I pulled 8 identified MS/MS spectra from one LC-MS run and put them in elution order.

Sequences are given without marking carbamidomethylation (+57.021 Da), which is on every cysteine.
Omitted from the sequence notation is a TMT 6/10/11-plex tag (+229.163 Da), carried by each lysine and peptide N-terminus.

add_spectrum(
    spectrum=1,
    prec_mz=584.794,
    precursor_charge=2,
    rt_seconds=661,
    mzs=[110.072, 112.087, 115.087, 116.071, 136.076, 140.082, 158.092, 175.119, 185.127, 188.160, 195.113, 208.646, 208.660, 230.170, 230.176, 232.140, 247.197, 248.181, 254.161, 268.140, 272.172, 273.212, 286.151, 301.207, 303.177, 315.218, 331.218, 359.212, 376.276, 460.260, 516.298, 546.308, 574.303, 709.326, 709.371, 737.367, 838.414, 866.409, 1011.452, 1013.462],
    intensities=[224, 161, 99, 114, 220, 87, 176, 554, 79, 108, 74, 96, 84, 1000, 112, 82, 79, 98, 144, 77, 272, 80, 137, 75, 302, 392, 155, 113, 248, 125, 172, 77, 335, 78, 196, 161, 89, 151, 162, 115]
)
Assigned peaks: y1 (175.119), y2 (303.177), y5 (709.326), b1 (331.218), b2 (460.260), b3 (574.303), b4 (737.367), b5 (866.409), y1-NH3 (158.092), y2-NH3 (286.151), a3 (546.308), a4 (709.371), a5 (838.414), Imm-R-NH3 (112.087), Imm-Y (136.076), whole tag (230.170)
What it could be: {"TENYEQR": "99%"}
Mods: only the fixed ones | Calculated mass: 1167.5723 Da | Protein match: TRAF family member-associated NF-kappa-B activator (TANK, Q92844) | Protein positions: 34-40 | Species: Homo sapiens | Measured neutral mass: 1167.573 Da | Residues whose order the peaks leave open: none

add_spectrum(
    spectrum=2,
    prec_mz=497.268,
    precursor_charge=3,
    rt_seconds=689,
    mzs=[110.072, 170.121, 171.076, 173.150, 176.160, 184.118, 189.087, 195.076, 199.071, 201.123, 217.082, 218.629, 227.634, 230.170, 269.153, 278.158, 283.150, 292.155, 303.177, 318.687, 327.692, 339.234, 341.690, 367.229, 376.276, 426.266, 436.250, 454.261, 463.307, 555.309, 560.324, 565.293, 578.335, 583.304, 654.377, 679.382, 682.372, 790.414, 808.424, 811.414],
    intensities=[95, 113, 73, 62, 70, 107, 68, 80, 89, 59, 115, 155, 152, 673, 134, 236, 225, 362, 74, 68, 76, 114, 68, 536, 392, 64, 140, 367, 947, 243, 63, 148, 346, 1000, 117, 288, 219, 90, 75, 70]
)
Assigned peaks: y1 (376.276), y2 (463.307), y3 (578.335), y4 (679.382), y5 (808.424), b1 (367.229), b1^2 (184.118), b2 (454.261), b2^2 (227.634), b3 (583.304), b3^2 (292.155), b4 (682.372), b4^2 (341.690), b5 (811.414), y3-H2O (560.324), y5-H2O (790.414), b2-H2O (436.250), b2-H2O^2 (218.629), b3-H2O (565.293), b3-H2O^2 (283.150), a1 (339.234), a2 (426.266), a3 (555.309), a4 (654.377), int SE-CO (189.087), int SE-H2O (199.071), int SE (217.082), Imm-H (110.072), whole tag (230.170)
What it could be: {"HSEVETDSK": "99%"}
Mods: only the fixed ones | Calculated mass: 1488.7826 Da | Protein match: Cell growth-regulating nucleolar protein (LYAR, Q9NX58) | Protein positions: 275-283 | Species: Homo sapiens | Measured neutral mass: 1488.782 Da | Residues whose order the peaks leave open: none

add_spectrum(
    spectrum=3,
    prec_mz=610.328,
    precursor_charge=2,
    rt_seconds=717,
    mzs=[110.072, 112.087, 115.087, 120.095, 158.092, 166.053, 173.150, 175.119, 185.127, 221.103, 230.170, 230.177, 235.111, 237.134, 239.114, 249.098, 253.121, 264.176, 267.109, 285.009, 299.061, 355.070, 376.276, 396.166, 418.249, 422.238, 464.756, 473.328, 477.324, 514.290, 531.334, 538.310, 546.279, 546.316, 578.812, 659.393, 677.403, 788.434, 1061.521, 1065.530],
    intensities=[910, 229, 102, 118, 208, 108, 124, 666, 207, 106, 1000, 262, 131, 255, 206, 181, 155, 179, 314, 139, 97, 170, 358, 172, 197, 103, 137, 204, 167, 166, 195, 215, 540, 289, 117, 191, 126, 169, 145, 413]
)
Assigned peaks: y1 (175.119), b2 (418.249), b3 (531.334), b4 (659.393), b5 (788.434), y1-NH3 (158.092), Imm-R-NH3 (112.087), whole tag (230.170)
What it could be: {"STIQEQER": "99%"}
Mods: only the fixed ones | Calculated mass: 1218.6407 Da | Measured neutral mass: 1218.641 Da | Residues whose order the peaks leave open: S1-T2, Q6-E7

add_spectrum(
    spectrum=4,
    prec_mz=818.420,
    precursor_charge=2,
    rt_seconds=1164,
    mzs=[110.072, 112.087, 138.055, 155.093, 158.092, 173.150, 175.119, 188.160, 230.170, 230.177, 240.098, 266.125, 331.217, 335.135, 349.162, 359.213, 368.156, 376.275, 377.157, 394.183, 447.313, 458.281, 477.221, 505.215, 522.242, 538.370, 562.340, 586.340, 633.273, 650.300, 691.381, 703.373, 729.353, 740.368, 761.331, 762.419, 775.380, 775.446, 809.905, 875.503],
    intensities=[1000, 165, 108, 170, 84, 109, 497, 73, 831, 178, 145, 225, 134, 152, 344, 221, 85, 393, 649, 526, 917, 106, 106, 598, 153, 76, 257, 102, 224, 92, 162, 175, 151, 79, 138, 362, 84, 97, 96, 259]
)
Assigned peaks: y1 (175.119), y2 (331.217), b1 (359.213), b2 (458.281), b3 (586.340), y1-NH3 (158.092), prec-NH3^2 (809.905), Imm-R-NH3 (112.087), whole tag (230.170)
What it could be: {"EVQQGEEFERR": "90%"}
Mods: only the fixed ones | Calculated mass: 1634.8215 Da | Protein match: Adenylate kinase isoenzyme 1 (AK1, P00568) | Protein positions: 98-108 | Species: Homo sapiens | Measured neutral mass: 1634.825 Da | Residues whose order the peaks leave open: Q4-E9

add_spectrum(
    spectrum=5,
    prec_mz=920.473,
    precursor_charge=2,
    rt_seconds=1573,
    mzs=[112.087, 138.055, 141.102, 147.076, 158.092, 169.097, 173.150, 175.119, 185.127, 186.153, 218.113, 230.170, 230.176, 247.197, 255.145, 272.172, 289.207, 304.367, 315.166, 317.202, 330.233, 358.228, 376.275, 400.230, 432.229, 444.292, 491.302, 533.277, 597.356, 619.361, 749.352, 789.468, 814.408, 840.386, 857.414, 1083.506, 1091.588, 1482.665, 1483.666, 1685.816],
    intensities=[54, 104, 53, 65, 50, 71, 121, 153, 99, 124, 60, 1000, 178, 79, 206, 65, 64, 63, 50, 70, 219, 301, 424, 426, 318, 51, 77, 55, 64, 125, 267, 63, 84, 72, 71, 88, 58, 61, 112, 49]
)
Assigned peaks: y1 (376.275), y2 (491.302), y3 (619.361), y5 (789.468), y8 (1091.588), b1 (317.202), b2 (432.229), b3 (533.277), b5 (749.352), a1 (289.207), whole tag (230.170)
What it could be: {"SDTTDSSQGLQDK": "99%"}
Mods: only the fixed ones | Calculated mass: 1838.9263 Da | Protein match: Zinc finger C3H1 domain-containing protein (ZFC3H1, O60293) | Protein positions: 331-343 | Species: Homo sapiens | Measured neutral mass: 1838.931 Da | Residues whose order the peaks leave open: T4-D5, S6-Q8, G9-L10

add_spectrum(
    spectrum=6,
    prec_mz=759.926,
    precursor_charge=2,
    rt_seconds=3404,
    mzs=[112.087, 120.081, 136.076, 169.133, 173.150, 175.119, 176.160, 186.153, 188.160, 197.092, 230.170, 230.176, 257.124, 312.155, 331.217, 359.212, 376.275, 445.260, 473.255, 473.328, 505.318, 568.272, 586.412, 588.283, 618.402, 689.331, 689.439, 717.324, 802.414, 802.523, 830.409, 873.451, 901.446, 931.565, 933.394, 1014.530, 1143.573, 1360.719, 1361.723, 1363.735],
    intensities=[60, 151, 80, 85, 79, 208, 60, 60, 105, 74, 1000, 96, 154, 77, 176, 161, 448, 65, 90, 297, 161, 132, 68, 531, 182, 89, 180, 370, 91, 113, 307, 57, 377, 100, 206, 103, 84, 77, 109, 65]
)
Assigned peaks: y1 (376.275), y2 (505.318), y3 (618.402), y4 (689.439), y5 (802.523), y6 (931.565), b1 (359.212), b2 (473.255), b3 (588.283), b4 (717.324), b5 (830.409), b6 (901.446), b7 (1014.530), b8 (1143.573), a1 (331.217), a2 (445.260), a4 (689.331), a5 (802.414), a6 (873.451), whole tag (230.170)
What it could be: {"ENDELALEK": "99%"}
Mods: only the fixed ones | Calculated mass: 1517.8343 Da | Protein match: Rho guanine nucleotide exchange factor 5 (ARHGEF5, Q12774) | Protein positions: 1525-1533 | Species: Homo sapiens | Measured neutral mass: 1517.837 Da | Residues whose order the peaks leave open: none

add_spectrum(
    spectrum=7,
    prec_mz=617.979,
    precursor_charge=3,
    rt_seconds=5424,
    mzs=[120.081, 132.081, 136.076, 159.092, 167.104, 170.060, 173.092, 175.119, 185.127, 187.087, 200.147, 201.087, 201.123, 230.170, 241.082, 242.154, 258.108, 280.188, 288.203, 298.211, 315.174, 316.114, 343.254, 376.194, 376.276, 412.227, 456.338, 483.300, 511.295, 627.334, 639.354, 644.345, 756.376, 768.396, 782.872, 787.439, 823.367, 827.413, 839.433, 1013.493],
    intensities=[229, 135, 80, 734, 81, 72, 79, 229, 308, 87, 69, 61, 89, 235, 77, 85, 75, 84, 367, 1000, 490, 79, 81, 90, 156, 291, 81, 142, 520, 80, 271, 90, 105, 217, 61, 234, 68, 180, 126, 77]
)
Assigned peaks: y1 (175.119), y3 (376.194), y7 (823.367), b1 (343.254), b2 (456.338), b5 (787.439), Imm-F (120.081), whole tag (230.170)
What it could be: {"LLSEDIEGFQDSNR": "90%"}
Mods: only the fixed ones | Calculated mass: 1850.9213 Da | Protein match: Hephaestin (HEPH, Q9BQS7) | Protein positions: 606-619 | Species: Homo sapiens | Measured neutral mass: 1850.915 Da | Residues whose order the peaks leave open: S3-D5, I6-E7, G8-D11, S12-N13

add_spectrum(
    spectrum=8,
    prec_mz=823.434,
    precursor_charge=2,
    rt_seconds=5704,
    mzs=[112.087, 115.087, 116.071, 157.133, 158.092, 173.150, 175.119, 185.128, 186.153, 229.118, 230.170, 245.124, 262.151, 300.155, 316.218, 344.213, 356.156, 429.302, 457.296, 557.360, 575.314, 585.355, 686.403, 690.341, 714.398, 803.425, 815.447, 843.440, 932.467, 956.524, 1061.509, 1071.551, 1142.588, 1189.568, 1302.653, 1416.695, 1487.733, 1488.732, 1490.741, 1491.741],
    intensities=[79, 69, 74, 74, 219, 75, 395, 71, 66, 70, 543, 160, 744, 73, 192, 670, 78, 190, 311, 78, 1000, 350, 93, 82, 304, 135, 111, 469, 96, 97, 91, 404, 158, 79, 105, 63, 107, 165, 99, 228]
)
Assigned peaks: y1 (175.119), y2 (262.151), y5 (575.314), y6 (690.341), y7 (803.425), y8 (932.467), y9 (1061.509), y10 (1189.568), y11 (1302.653), b1 (344.213), b2 (457.296), b3 (585.355), b4 (714.398), b5 (843.440), b6 (956.524), b7 (1071.551), b8 (1142.588), y1-NH3 (158.092), y2-NH3 (245.124), a1 (316.218), a2 (429.302), a3 (557.360), a4 (686.403), a5 (815.447), int AL-CO (157.133), int AL (185.128), int ID (229.118), int IDA (300.155), Imm-R-NH3 (112.087), whole tag (230.170)
What it could be: {"NLQEEIDALESR": "99%"}
Mods: only the fixed ones | Calculated mass: 1644.8522 Da | Protein match: Prefoldin subunit 4 (PFDN4, Q9NQP4) | Protein positions: 93-104 | Species: Homo sapiens | Measured neutral mass: 1644.853 Da | Residues whose order the peaks leave open: L9-E10

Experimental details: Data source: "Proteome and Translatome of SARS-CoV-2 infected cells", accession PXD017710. The sample was obtained from Homo sapiens. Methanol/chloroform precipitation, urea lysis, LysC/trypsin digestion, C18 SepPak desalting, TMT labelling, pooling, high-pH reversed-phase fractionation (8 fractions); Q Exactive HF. Recorded for this sample: run type: fraction series; material: cells; fraction: 1. enzyme=trypsin. Run on Q Exactive HF, fragmented with HCD.